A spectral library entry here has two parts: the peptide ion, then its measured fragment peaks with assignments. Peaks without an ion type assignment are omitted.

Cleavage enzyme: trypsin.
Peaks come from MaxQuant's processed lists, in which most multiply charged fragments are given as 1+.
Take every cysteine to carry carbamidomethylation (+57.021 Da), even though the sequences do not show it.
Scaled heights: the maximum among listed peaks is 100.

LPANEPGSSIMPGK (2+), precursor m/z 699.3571
129.102 62 y1-H2O
130.086 27 y1-NH3
147.113 46 y1
183.149 30 a2
204.134 18 y2
211.144 24 b2
282.179 17 b3
301.187 100 y3
412.182 28 internal PANE
432.226 24 y4
497.273 20 a5
525.270 24 b5
873.449 75 y9
1187.575 16 y12
1284.626 31 y13
Assignment confidence: 99%